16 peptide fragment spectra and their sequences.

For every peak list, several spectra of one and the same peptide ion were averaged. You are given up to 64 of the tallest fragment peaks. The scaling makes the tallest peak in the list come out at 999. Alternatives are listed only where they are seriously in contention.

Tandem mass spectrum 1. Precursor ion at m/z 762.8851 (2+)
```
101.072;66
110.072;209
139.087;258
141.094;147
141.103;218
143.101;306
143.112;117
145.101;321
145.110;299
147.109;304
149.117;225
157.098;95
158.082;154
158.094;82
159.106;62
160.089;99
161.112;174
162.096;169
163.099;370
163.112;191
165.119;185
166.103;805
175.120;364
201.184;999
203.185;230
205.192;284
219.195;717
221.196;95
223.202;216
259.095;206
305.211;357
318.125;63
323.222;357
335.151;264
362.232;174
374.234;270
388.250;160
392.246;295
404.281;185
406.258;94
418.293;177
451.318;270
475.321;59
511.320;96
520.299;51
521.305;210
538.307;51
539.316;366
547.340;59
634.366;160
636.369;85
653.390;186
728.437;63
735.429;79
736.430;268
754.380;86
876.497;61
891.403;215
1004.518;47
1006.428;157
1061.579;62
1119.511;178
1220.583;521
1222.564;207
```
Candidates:
#1 [+304.2054]-TIDELANEC[+57.0215]R (90%)
Modifications: an iTRAQ 8-plex tag on the N-terminus and carbamidomethylation on C9
Formula: C55[13C]7H105N18[15N]O23S
Protein: Uncharacterized protein YhfZ (yhfZ, P45552)
Location: 31-40
Annotation: 158.094 = y1-NH3+, 175.120 = y1+, 305.211 = cleaved tag, 318.125 = y2-NH3+, 335.151 = y2+, 406.258 = b1+, 634.366 = b3+, 754.380 = p-NH3++, 876.497 = b5+, 891.403 = y7+, 1006.428 = y8+, 1061.579 = b7+, 1119.511 = y9+

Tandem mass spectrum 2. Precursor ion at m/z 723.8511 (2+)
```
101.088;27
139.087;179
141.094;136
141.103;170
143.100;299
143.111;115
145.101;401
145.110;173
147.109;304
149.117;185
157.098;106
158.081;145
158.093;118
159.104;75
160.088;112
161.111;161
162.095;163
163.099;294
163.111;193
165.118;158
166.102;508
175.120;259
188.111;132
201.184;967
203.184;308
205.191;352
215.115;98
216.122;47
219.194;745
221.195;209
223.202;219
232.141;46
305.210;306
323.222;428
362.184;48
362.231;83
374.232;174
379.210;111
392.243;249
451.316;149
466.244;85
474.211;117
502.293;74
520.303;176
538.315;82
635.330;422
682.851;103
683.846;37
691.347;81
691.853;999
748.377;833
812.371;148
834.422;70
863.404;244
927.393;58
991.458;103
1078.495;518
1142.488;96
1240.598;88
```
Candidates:
#1 [+304.2054]-SQN[+0.9840]GAAM[+15.9949]SFGR (90%)
Modifications: an iTRAQ 8-plex tag on the N-terminus, deamidation on N3 and oxidation on M7
Formula: C52[13C]7H95N18[15N]O21S
Protein: Formate acetyltransferase 1 (pflB, P09373)
Location: 269-279
Annotation: 158.093 = y1-NH3+, 175.120 = y1+, 215.115 = y2-NH3+, 232.141 = y2+, 305.210 = cleaved tag, 362.184 = y3-NH3+, 379.210 = y3+, 392.243 = b1+, 466.244 = y4+, 502.293 = b2-H2O+, 520.303 = b2+, 635.330 = b3+, 691.347 = y7-CH4SO+, 691.853 = p-CH4SO++, 748.377 = y8-CH4SO+, 812.371 = y8+, 834.422 = b6+, 863.404 = y9-CH4SO+, 927.393 = y9+, 991.458 = y10-CH4SO+

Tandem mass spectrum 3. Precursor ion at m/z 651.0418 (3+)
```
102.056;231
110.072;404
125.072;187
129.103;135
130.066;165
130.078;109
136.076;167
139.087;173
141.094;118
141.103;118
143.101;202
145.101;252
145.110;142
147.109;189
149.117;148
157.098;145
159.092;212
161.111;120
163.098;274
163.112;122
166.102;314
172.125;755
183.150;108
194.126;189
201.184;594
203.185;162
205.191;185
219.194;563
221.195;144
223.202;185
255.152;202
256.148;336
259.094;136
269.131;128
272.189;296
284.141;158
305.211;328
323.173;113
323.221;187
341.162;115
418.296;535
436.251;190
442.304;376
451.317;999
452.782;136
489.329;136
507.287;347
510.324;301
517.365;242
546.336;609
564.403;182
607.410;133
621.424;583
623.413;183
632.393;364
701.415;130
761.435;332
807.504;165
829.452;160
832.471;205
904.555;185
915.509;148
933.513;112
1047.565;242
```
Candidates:
#1 [+304.2054]-IVDEATNPWGIK[+304.2054] (99%)
Modifications: an iTRAQ 8-plex tag on the N-terminus and an iTRAQ 8-plex tag on K12
Formula: C75[13C]14H143N21[15N]2O25
Protein: Protein QmcA (qmcA, P0AA53)
Location: 142-153
Annotation: 102.056 = immonium E, 159.092 = immonium W, 305.211 = cleaved tag, 341.162 = PWG internal, 418.296 = b1+, 451.317 = y1+, 452.782 = y5++, 517.365 = b2+, 564.403 = y2+, 621.424 = y3+, 632.393 = b3+, 761.435 = b4+, 807.504 = y4+, 832.471 = b5+, 904.555 = y5+, 915.509 = b6-H2O+, 933.513 = b6+, 1047.565 = b7+

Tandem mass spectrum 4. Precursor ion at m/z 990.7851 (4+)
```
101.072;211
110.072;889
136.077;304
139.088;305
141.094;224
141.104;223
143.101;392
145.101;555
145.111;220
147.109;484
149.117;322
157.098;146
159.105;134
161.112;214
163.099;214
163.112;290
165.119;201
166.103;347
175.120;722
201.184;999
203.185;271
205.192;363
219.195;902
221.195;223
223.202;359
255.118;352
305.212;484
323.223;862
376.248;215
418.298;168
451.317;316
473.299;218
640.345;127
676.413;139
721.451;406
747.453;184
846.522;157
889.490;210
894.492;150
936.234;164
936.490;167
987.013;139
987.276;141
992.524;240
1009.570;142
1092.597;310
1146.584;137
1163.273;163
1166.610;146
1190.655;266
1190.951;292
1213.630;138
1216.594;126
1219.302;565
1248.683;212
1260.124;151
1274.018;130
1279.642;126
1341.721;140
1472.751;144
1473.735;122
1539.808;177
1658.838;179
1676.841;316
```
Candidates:
#1 [+304.2054]-PAHQQQVADILRDPEASENDK[+304.2054]YVALQFLR (90%)
Modifications: an iTRAQ 8-plex tag on the N-terminus and an iTRAQ 8-plex tag on K21
Formula: C161[13C]14H279N49[15N]2O53
Protein: Fumarate hydratase class I, aerobic (fumA, P0AC33)
Location: 64-92
Annotation: 101.072 = immonium Q, 110.072 = immonium H, 136.077 = immonium Y, 175.120 = y1+, 305.212 = cleaved tag, 473.299 = b2+, 640.345 = b9++, 676.413 = y5+, 721.451 = y9++, 747.453 = y6+, 846.522 = y7+, 894.492 = y20+++, 992.524 = y8-NH3+, 1009.570 = y8+, 1092.597 = y16++, 1163.273 = y27+++, 1260.124 = b20++, 1279.642 = b9+

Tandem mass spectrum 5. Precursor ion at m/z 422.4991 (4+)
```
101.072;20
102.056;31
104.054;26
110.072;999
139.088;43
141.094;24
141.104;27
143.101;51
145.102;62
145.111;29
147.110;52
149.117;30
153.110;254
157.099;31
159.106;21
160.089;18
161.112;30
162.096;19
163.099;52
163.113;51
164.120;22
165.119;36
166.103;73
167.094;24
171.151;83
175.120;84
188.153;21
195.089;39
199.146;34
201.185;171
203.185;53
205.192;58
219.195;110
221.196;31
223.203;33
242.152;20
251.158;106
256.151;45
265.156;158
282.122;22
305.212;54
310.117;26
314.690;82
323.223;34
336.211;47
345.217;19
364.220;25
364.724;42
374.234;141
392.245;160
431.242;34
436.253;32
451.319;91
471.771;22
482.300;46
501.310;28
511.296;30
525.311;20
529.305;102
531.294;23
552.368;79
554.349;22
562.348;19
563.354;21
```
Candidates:
#1 [+304.2054]-SHVVVN[+0.9840]GHTK[+304.2054] (99%)
Modifications: an iTRAQ 8-plex tag on the N-terminus, deamidation on N6 and an iTRAQ 8-plex tag on K10
Formula: C60[13C]14H123N21[15N]2O21
Protein: Acyl-[acyl-carrier-protein]--UDP-N-acetylglucosamine O-acyltransferase (lpxA, P0A722)
Location: 46-55
Annotation: 110.072 = immonium H, 167.094 = GH-CO internal, 171.151 = VV-CO internal, 195.089 = GH internal, 199.146 = VV internal, 256.151 = b2-H2O++, 265.156 = b2++, 305.212 = cleaved tag, 310.117 = N[+0.9840]GH internal, 314.690 = b3++, 336.211 = y3-H2O++, 345.217 = y3++, 364.724 = y4-H2O++, 392.245 = b1+, 431.242 = y5++, 451.319 = y1+, 471.771 = y6-H2O++, 501.310 = a2+, 511.296 = b2-H2O+, 529.305 = b2+, 552.368 = y2+

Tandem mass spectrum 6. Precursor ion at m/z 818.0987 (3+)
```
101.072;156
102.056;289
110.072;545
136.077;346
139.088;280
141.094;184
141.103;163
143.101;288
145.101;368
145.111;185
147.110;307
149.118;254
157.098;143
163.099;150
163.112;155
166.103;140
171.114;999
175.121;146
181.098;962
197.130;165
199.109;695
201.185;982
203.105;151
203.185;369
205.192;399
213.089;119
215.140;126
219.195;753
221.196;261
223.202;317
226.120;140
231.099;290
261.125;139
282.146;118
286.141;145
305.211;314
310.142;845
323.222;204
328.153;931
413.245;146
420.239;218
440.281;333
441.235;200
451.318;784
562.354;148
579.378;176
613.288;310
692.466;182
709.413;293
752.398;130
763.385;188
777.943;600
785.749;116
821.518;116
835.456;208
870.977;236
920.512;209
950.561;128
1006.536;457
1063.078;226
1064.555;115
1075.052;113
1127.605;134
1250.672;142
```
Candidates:
#1 [+304.2054]-PTELGDVADHYEELQK[+304.2054] (90%)
Modifications: an iTRAQ 8-plex tag on the N-terminus and an iTRAQ 8-plex tag on K16
Formula: C94[13C]14H170N26[15N]2O36
Protein: Alkyl hydroperoxide reductase C (ahpC, P0AE08)
Location: 48-63
Annotation: 101.072 = immonium Q, 102.056 = immonium E, 110.072 = immonium H, 136.077 = immonium Y, 305.211 = cleaved tag, 451.318 = y1+, 562.354 = y2-NH3+, 579.378 = y2+, 692.466 = y3+, 821.518 = y4+, 950.561 = y5+, 1250.672 = y7+

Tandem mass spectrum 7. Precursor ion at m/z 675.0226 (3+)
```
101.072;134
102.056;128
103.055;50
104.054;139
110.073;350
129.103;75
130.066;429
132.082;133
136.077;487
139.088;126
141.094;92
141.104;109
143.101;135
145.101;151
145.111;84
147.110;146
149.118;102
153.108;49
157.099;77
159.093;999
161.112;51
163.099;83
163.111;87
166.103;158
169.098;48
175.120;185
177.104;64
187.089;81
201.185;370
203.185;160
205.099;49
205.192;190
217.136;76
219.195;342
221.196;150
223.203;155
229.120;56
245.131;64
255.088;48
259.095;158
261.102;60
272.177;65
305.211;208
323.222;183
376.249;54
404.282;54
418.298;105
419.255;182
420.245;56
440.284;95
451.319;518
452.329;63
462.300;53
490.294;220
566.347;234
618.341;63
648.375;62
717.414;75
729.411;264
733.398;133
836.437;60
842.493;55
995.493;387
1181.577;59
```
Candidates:
#1 [+304.2054]-NAWGFDWLYDK[+304.2054] (99%)
Modifications: an iTRAQ 8-plex tag on the N-terminus and an iTRAQ 8-plex tag on K11
Formula: C83[13C]14H135N21[15N]2O24
Protein: NADH-quinone oxidoreductase subunit L (nuoL, P33607)
Location: 537-547
Annotation: 136.077 = immonium Y, 159.093 = immonium W, 305.211 = cleaved tag, 419.255 = b1+, 451.319 = y1+, 452.329 = y1+ iso1, 462.300 = a2+, 490.294 = b2+, 566.347 = y2+, 648.375 = a3+, 729.411 = y3+, 733.398 = b4+, 842.493 = y4+, 995.493 = b6+, 1181.577 = b7+

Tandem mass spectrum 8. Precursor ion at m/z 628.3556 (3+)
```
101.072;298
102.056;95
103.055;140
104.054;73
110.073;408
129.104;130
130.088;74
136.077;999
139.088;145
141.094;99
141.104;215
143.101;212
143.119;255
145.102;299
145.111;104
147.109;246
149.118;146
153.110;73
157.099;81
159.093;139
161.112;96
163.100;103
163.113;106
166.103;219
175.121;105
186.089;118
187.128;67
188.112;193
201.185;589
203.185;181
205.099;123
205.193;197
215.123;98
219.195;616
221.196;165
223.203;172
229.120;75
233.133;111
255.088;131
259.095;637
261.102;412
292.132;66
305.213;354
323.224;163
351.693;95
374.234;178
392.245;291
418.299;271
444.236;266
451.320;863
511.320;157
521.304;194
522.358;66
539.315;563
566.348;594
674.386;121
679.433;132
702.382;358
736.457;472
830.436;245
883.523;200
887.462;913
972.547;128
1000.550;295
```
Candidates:
#1 [+304.2054]-SFYQGLFGLDK[+304.2054] (99%)
Modifications: an iTRAQ 8-plex tag on the N-terminus and an iTRAQ 8-plex tag on K11
Formula: C75[13C]14H135N19[15N]2O23
Protein: Glutathione-binding protein GsiB (gsiB, P75797)
Location: 57-67
Annotation: 101.072 = immonium Q, 136.077 = immonium Y, 186.089 = QG internal, 205.099 = FG internal, 229.120 = LD internal, 292.132 = YQ internal, 305.213 = cleaved tag, 392.245 = b1+, 451.320 = y1+, 511.320 = a2+, 521.304 = b2-H2O+, 539.315 = b2+, 566.348 = y2+, 674.386 = a3+, 679.433 = y3+, 702.382 = b3+, 736.457 = y4+, 830.436 = b4+, 883.523 = y5+, 887.462 = b5+, 972.547 = a6+, 1000.550 = b6+

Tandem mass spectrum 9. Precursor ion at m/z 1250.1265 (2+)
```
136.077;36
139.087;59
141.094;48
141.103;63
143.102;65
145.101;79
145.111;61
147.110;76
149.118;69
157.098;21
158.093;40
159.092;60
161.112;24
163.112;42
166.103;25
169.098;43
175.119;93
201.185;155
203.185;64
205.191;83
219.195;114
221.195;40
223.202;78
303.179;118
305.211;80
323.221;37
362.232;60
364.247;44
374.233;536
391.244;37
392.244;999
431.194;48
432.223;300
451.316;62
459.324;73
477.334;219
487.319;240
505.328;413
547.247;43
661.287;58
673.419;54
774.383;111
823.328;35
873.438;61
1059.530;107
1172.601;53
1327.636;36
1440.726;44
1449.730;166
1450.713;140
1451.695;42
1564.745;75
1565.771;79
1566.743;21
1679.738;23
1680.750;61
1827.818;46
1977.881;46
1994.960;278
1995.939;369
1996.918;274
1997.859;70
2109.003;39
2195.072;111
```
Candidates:
#1 [+304.2054]-SIPAFDDNYIWVLNDEAGR (99%)
Modifications: an iTRAQ 8-plex tag on the N-terminus
Formula: C106[13C]7H167N28[15N]O35
Protein: Hydroxyacylglutathione hydrolase GloB (gloB, P0AC84)
Location: 5-23
Annotation: 136.077 = immonium Y, 141.103 = PA-CO internal, 158.093 = y1-NH3+, 159.092 = immonium W, 169.098 = PA internal, 175.119 = y1+, 303.179 = y3+, 305.211 = cleaved tag, 364.247 = a1+, 392.244 = b1+, 431.194 = PAFD internal, 432.223 = y4+, 477.334 = a2+, 487.319 = b2-H2O+, 505.328 = b2+, 547.247 = y5+, 661.287 = y6+, 673.419 = b4+, 774.383 = y7+, 873.438 = y8+, 1059.530 = y9+, 1172.601 = y10+, 1327.636 = b9+, 1440.726 = b10+, 1449.730 = y12+, 1450.713 = y12+ iso1, 1451.695 = y12+ iso2, 1564.745 = y13+, 1565.771 = y13+ iso1, 1679.738 = y14+, 1977.881 = y17-NH3+, 1994.960 = y17+, 1995.939 = y17+ iso1, 1996.918 = y17+ iso2

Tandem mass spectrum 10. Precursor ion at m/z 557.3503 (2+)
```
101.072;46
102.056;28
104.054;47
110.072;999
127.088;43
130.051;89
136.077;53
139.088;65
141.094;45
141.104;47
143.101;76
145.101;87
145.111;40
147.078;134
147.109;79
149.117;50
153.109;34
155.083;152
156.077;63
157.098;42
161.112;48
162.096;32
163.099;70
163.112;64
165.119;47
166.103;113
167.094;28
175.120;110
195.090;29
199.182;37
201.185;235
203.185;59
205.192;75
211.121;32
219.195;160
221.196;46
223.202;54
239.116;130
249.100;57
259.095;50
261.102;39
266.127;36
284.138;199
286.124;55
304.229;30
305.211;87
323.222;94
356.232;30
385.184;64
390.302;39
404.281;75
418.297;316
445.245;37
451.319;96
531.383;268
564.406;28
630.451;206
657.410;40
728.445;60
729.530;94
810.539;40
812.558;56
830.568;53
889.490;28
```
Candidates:
#1 [+304.2054]-LIVVTHQ (99%)
Modifications: an iTRAQ 8-plex tag on the N-terminus
Formula: C44[13C]7H88N13[15N]O13
Protein: RNA polymerase-associated protein RapA (rapA, P60240)
Location: 962-968
Annotation: 101.072 = immonium Q, 110.072 = immonium H, 130.051 = y1-NH3+, 147.078 = y1+, 211.121 = TH-CO internal, 239.116 = TH internal, 266.127 = y2-H2O+, 284.138 = y2+, 305.211 = cleaved tag, 385.184 = y3+, 390.302 = a1+, 418.297 = b1+, 531.383 = b2+, 630.451 = b3+, 812.558 = b5-H2O+, 830.568 = b5+

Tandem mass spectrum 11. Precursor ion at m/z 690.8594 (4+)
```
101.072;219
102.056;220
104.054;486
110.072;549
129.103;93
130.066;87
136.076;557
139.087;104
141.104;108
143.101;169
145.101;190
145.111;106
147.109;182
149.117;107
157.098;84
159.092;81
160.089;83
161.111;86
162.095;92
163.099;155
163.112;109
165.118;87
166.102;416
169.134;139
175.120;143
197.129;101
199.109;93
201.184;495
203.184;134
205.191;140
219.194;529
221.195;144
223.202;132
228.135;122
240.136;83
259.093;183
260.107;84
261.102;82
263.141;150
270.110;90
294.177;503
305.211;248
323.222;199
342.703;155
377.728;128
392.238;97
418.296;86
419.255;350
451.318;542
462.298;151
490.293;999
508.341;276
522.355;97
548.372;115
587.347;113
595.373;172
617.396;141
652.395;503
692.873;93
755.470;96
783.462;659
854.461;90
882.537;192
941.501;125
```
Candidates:
#1 [+304.2054]-NAPPVVGTELDYMQSAMGSGK[+304.2054] (99%)
Modifications: an iTRAQ 8-plex tag on the N-terminus and an iTRAQ 8-plex tag on K21
Formula: C105[13C]14H194N30[15N]2O38S2
Protein: dTDP-4-amino-4,6-dideoxygalactose transaminase (wecE, P27833)
Location: 5-25
Annotation: 101.072 = immonium Q, 102.056 = immonium E, 104.054 = immonium M, 136.076 = immonium Y, 260.107 = AMG internal, 294.177 = PPV internal, 305.211 = cleaved tag, 419.255 = b1+, 451.318 = y1+, 462.298 = a2+, 490.293 = b2+, 508.341 = y2+, 587.347 = b3+, 595.373 = y3+, 652.395 = y4+, 755.470 = a5+, 783.462 = b5+, 854.461 = y6+, 882.537 = b6+, 941.501 = y7+

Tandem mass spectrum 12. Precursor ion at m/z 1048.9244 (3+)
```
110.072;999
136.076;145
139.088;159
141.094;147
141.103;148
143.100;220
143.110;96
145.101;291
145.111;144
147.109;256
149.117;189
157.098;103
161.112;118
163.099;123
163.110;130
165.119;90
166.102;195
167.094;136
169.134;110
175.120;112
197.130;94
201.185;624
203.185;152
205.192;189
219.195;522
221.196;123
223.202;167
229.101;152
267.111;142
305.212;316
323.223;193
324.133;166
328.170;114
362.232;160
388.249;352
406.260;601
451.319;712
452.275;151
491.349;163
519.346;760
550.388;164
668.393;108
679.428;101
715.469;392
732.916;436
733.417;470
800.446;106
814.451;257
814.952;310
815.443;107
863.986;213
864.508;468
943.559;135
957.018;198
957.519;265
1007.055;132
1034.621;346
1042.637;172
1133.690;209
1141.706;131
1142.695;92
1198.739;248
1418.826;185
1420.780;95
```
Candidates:
#1 [+304.2054]-TIPVPMVVGHEYVGEVVGIGQEVK[+304.2054] (99%)
Modifications: an iTRAQ 8-plex tag on the N-terminus and an iTRAQ 8-plex tag on K24
Formula: C129[13C]14H234N34[15N]2O40S
Protein: L-threonine 3-dehydrogenase (tdh, P07913)
Location: 54-77
Annotation: 110.072 = immonium H, 136.076 = immonium Y, 157.098 = VG internal, 169.134 = PV-CO internal, 197.130 = PV internal, 229.101 = PM internal, 267.111 = HE internal, 305.212 = cleaved tag, 324.133 = GHE internal, 328.170 = VPM internal, 406.260 = b1+, 451.319 = y1+, 491.349 = a2+, 519.346 = b2+, 550.388 = y2+, 668.393 = b10++, 679.428 = y3+, 715.469 = b4+, 732.916 = b11++, 733.417 = b11++ iso1, 814.451 = b12++, 814.952 = b12++ iso1, 815.443 = b12++ iso2, 863.986 = b13++, 864.508 = y5+, 943.559 = b6+, 957.018 = b15++, 957.519 = b15++ iso1, 1034.621 = y7+, 1042.637 = b7+, 1133.690 = y8+, 1141.706 = b8+, 1142.695 = b8+ iso1, 1198.739 = b9+, 1418.826 = y11+

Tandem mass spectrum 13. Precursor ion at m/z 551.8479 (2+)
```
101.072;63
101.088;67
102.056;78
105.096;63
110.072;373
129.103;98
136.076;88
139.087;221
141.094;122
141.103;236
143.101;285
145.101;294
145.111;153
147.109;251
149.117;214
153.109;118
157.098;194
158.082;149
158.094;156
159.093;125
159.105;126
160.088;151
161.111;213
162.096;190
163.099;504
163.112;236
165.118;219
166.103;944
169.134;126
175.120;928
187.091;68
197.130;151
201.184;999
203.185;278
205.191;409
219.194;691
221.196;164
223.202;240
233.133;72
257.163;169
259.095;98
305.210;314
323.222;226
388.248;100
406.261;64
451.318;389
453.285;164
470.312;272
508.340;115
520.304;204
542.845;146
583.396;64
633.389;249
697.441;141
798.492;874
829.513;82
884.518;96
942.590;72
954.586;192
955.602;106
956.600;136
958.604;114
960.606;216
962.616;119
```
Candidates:
#1 [+304.2054]-TNLPVVR (99%)
Modifications: an iTRAQ 8-plex tag on the N-terminus
Formula: C42[13C]7H87N14[15N]O13
Protein: DNA-binding transcriptional dual regulator NagC (nagC, P0AF20)
Location: 369-375
Annotation: 158.094 = y1-NH3+, 175.120 = y1+, 257.163 = y2-NH3+, 305.210 = cleaved tag, 406.261 = b1+, 453.285 = y4-NH3+, 470.312 = y4+, 520.304 = b2+, 542.845 = p-H2O++, 583.396 = y5+, 633.389 = b3+, 697.441 = y6+, 829.513 = b5+

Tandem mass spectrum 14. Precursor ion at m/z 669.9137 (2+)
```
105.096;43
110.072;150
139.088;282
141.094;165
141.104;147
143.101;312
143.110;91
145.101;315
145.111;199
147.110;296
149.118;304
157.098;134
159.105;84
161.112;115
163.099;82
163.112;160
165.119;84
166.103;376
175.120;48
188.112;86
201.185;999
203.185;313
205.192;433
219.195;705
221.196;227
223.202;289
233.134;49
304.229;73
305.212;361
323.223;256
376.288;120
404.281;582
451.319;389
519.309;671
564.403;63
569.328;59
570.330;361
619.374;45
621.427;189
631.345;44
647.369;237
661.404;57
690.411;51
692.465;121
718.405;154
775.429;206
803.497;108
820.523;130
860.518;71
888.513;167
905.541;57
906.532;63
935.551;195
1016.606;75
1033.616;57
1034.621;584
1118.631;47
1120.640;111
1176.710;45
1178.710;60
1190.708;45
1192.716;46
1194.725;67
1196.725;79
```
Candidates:
#1 [+304.2054]-VDQAGLK[+304.2054] (99%)
Modifications: an iTRAQ 8-plex tag on the N-terminus and an iTRAQ 8-plex tag on K7
Formula: C45[13C]14H103N15[15N]2O17
Protein: PTS system glucose-specific EIICB component (ptsG, P69786)
Location: 435-441
Annotation: 305.212 = cleaved tag, 376.288 = a1+, 404.281 = b1+, 451.319 = y1+, 519.309 = b2+, 564.403 = y2+, 619.374 = a3+, 621.427 = y3+, 647.369 = b3+, 661.404 = p-NH3++, 690.411 = a4+, 692.465 = y4+, 718.405 = b4+, 775.429 = b5+, 803.497 = y5-NH3+, 820.523 = y5+, 860.518 = a6+, 888.513 = b6+, 935.551 = y6+

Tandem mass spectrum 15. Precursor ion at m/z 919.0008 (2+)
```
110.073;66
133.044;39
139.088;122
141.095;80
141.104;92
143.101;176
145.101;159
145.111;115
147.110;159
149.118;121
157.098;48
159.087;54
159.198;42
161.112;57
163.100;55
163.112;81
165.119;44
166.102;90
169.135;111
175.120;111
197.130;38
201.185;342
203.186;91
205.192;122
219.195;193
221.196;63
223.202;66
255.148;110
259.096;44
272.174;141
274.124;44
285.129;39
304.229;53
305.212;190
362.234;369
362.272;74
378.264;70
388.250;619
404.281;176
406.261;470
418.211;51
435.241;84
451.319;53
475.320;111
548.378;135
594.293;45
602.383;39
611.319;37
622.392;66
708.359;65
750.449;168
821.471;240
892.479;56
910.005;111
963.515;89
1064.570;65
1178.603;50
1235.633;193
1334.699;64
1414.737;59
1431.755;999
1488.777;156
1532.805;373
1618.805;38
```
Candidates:
#1 [+304.2054]-TPVGNTAAIC[+57.0215]IYPR (99%)
Modifications: an iTRAQ 8-plex tag on the N-terminus and carbamidomethylation on C10
Formula: C74[13C]7H133N22[15N]O23S
Protein: Deoxyribose-phosphate aldolase (deoC, P0A6L0)
Location: 38-51
Annotation: 133.044 = immonium C(cam), 175.120 = y1+, 255.148 = y2-NH3+, 272.174 = y2+, 305.212 = cleaved tag, 378.264 = a1+, 406.261 = b1+, 418.211 = y3-NH3+, 435.241 = y3+, 475.320 = a2+, 602.383 = b3+, 708.359 = y5+, 892.479 = y7+, 910.005 = p-H2O++, 963.515 = y8+, 1064.570 = y9+, 1178.603 = y10+, 1235.633 = y11+, 1334.699 = y12+, 1414.737 = y13-NH3+, 1431.755 = y13+

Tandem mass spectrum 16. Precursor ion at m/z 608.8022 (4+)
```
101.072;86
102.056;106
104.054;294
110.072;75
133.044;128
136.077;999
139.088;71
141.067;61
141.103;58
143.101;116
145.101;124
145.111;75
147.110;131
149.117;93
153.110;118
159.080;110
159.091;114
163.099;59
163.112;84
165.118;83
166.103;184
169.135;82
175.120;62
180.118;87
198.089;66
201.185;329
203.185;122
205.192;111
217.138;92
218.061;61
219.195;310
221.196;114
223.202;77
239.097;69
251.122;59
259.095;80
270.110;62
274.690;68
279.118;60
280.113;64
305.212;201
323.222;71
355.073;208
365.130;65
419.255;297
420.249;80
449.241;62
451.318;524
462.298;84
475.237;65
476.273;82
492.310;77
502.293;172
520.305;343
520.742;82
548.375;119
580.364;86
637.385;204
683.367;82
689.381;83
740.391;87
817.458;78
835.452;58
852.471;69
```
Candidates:
#1 [+304.2054]-NTYGTGC[+57.0215]FMLMNTGEK[+304.2054] (99%)
Modifications: an iTRAQ 8-plex tag on the N-terminus, carbamidomethylation on C7 and an iTRAQ 8-plex tag on K16
Formula: C90[13C]14H166N26[15N]2O32S3
Protein: Glycerol kinase (glpK, P0A6F3)
Location: 264-279
Annotation: 102.056 = immonium E, 104.054 = immonium M, 133.044 = immonium C(cam), 136.077 = immonium Y, 305.212 = cleaved tag, 365.130 = GC[+57.0215]F internal, 419.255 = b1+, 451.318 = y1+, 492.310 = a2+, 502.293 = b2-H2O+, 520.305 = b2+, 580.364 = y2+, 637.385 = y3+, 683.367 = b3+, 740.391 = b4+, 835.452 = y5-NH3+, 852.471 = y5+

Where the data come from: The sample derives from Escherichia coli. Peptide fragmentation: HCD.